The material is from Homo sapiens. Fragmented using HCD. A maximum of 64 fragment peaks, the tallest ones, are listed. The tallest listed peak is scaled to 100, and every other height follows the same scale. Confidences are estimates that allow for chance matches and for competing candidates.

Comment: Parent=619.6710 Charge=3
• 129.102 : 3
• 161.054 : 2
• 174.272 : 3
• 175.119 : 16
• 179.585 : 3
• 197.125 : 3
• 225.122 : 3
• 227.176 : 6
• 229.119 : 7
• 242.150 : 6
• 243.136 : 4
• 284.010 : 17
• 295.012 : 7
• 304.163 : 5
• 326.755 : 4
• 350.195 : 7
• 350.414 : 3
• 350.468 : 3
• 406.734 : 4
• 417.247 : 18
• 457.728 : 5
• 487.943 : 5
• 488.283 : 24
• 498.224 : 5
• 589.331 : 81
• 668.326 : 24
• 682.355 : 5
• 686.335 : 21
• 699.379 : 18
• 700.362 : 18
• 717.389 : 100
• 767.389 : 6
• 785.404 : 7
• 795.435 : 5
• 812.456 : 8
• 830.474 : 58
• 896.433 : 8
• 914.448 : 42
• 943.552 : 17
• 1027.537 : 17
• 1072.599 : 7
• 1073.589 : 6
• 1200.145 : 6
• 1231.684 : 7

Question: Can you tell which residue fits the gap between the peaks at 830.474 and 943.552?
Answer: The distance between the peaks is 113.078, which fits the residue mass of leucine or isoleucine (L/I), 113.084.

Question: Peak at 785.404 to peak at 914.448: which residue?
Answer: They sit 129.044 apart, and that matches glutamate (E) (residue mass 129.043).

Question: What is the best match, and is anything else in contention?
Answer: EKEEAVVEILQTALER (confidence 0.99)

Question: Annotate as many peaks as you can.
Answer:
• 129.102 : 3 ?
• 161.054 : 2 ?
• 174.272 : 3 ?
• 175.119 : 16 y(1)
• 179.585 : 3 ?
• 197.125 : 3 ?
• 225.122 : 3 int EI-H2O
• 227.176 : 6 int IL
• 229.119 : 7 int VE
• 242.150 : 6 int LQ
• 243.136 : 4 int EI
• 284.010 : 17 ?
• 295.012 : 7 ?
• 304.163 : 5 y(2)
• 326.755 : 4 ?
• 350.195 : 7 y(6)-H2O++
• 350.414 : 3 ?
• 350.468 : 3 ?
• 406.734 : 4 y(7)-H2O++
• 417.247 : 18 y(3)
• 457.728 : 5 b(8)++
• 487.943 : 5 ?
• 488.283 : 24 y(4)
• 498.224 : 5 b(4)-H2O
• 589.331 : 81 y(5)
• 668.326 : 24 b(6)-H2O
• 682.355 : 5 ?
• 686.335 : 21 b(6)
• 699.379 : 18 y(6)-H2O
• 700.362 : 18 y(6)-NH3
• 717.389 : 100 y(6)
• 767.389 : 6 b(7)-H2O
• 785.404 : 7 b(7)
• 795.435 : 5 ?
• 812.456 : 8 y(7)-H2O
• 830.474 : 58 y(7)
• 896.433 : 8 b(8)-H2O
• 914.448 : 42 b(8)
• 943.552 : 17 y(8)
• 1027.537 : 17 b(9)
• 1072.599 : 7 y(9)
• 1073.589 : 6 ?
• 1200.145 : 6 ?
• 1231.684 : 7 ?

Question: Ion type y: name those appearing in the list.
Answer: y1, y2, y3, y4, y5, y6, y7, y8 and y9.

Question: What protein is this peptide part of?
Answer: Translin-associated factor X-interacting protein 1 (TSNAXIP1, Q2TAA8), residues 625 to 640.